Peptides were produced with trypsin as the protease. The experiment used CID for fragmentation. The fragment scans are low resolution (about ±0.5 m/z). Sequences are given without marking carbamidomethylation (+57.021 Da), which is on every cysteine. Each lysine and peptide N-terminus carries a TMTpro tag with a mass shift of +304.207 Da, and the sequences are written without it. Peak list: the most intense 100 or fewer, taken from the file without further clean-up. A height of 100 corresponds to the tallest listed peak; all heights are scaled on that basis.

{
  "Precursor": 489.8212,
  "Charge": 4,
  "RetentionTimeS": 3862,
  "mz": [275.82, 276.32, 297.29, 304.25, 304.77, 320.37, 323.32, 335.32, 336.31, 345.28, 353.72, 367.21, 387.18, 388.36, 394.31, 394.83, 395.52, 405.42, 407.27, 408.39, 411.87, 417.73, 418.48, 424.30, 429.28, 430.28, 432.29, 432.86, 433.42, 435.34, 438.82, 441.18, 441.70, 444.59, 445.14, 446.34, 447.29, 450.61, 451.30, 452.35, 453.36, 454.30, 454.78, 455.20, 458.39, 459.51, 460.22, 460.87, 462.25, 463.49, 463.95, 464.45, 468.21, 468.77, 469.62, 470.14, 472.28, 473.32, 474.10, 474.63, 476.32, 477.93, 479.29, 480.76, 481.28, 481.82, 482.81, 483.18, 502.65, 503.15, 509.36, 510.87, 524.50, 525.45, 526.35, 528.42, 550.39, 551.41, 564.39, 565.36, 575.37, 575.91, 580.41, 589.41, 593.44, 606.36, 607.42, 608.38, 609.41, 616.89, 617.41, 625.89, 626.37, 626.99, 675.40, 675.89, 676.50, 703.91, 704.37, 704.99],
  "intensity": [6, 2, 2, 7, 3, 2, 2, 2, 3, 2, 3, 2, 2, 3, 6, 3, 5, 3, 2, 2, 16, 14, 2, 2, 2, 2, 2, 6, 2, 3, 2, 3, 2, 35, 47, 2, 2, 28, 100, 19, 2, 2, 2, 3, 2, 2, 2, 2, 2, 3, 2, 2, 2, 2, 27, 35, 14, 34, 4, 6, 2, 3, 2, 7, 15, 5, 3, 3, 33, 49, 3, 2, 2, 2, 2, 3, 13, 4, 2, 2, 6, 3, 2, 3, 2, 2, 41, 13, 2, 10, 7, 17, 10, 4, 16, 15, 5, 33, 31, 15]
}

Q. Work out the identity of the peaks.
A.
- 451.30: y1 +K
- 550.39: y2 +V
- 607.42: y3 +G
- 625.89: b6^2+
- 675.40: b7^2+ +V
- 703.91: b8^2+ +G
- 616.89: b6-H2O^2+
- 452.35: y1 isotope
- 551.41: y2 isotope
- 608.38: y3 isotope

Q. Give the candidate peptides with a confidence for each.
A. KIGLETVGVK - 0.99

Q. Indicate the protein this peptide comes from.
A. Thioredoxin reductase 1, cytoplasmic (TXNRD1, Q16881), residues 449 to 458.